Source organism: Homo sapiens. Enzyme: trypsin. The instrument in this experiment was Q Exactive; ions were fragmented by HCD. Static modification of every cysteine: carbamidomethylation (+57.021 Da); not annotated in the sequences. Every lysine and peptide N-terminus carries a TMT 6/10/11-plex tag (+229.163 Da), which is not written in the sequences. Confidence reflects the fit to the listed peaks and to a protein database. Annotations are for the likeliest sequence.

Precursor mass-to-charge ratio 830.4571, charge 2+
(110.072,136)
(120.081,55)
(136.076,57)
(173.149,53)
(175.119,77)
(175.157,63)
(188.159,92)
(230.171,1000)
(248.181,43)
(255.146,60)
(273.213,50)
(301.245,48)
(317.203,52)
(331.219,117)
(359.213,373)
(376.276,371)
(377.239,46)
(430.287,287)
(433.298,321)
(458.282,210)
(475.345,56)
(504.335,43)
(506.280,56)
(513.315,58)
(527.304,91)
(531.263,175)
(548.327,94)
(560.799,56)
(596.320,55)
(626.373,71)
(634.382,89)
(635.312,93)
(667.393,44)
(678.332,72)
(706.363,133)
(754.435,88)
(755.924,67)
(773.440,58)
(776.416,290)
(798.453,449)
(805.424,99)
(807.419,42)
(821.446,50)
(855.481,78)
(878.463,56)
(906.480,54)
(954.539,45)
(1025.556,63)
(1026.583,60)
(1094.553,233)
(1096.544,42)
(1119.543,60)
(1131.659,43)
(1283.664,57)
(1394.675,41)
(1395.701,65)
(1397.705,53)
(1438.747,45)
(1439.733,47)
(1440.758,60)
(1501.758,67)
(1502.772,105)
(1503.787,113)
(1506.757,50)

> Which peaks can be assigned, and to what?
* 376.276 = y1
* 504.335 = y2
* 667.393 = y3
* 754.435 = y4
* 855.481 = y5
* 954.539 = y6
* 1283.664 = y9
* 377.239 = b1
* 506.280 = b2
* 635.312 = b3
* 706.363 = b4
* 805.424 = b5
* 906.480 = b6
* 821.446 = precursor-H2O^2+
* 120.081 = Imm-F
* 136.076 = Imm-Y
* 230.171 = cleaved tag

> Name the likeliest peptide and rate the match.
1. FEEAVTSYQK [near certain, 99%]

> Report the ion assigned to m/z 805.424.
The peak at m/z 805.424 is assigned to b5, which represents the first 5 residues (FEEAV), charge 1+.